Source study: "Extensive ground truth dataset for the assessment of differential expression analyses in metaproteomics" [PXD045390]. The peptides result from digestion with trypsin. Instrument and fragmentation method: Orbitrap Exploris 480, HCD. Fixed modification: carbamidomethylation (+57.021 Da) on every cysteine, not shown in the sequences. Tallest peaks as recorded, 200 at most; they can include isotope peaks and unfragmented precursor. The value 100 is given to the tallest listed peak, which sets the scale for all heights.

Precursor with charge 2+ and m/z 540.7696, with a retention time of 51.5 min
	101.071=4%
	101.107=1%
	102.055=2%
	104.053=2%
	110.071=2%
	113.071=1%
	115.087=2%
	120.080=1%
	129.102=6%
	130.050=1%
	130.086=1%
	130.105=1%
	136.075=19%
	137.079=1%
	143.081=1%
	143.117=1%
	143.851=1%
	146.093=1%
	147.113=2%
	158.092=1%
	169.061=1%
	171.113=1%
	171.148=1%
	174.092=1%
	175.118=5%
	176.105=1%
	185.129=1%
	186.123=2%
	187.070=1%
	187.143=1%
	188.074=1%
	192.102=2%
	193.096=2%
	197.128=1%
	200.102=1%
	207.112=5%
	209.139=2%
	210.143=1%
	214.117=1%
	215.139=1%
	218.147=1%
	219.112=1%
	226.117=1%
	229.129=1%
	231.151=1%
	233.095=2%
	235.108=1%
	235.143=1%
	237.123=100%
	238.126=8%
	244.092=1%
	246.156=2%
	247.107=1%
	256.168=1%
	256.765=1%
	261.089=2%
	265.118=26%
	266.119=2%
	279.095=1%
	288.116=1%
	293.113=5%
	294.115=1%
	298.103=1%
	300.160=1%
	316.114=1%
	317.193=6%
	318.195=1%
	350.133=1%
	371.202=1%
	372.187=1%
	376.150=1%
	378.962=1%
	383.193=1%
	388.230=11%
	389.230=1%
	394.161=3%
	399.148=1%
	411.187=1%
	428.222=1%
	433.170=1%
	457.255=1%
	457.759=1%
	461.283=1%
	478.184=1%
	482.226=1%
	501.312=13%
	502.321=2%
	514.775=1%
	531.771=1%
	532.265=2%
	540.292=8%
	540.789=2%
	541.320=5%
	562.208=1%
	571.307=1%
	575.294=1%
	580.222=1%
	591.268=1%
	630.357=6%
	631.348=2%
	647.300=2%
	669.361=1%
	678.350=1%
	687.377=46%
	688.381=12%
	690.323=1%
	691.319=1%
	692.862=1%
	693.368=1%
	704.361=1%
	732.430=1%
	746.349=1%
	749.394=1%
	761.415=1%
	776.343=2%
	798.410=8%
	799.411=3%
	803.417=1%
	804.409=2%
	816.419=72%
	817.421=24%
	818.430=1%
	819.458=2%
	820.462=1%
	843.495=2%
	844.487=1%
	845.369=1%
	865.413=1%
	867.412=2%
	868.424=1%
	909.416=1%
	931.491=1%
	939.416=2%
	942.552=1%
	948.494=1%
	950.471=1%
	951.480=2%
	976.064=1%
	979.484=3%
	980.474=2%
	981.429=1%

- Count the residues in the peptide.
  Peptide length = 10 residues.

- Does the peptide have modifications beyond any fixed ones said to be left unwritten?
  No modification to report.

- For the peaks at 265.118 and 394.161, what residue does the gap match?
  Measured gap 129.043 versus residue mass 129.043: a match to glutamate (E).

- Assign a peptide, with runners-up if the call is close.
  * TYEGELAAAR (secure)

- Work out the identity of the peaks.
  237.123  a2
816.419  y8
687.377  y7
265.118  b2
817.421  y8 M+1
136.075  immonium Y
501.312  y5
688.381  y7 M+1
388.230  y4
798.410  y8-H2O
238.126  a2 M+1
630.357  y6
317.193  y3
293.113  internal-YE
175.118  y1
979.484  y9
799.411  y8-H2O M+1
394.161  b3
246.156  y2
266.119  b2 M+1
502.321  y5 M+1
102.055  immonium E
115.087  internal-AA-CO
298.103  internal-EGE-H2O
143.081  internal-AA
187.070  internal-EG
247.107  b2-H2O
350.133  internal-YEG
316.114  internal-EGE
137.079  immonium Y M+1
229.129  y2-NH3
389.230  y4 M+1
376.150  b3-H2O
562.208  b5-H2O
371.202  y4-NH3
318.195  y3 M+1
580.222  b5
158.092  y1-NH3
169.061  internal-EG-H2O
214.117  internal-AAA
818.430  y8 M+2
294.115  internal-YE M+1
669.361  y7-H2O
433.170  b4-H2O
256.168  internal-LAA
185.129  internal-LA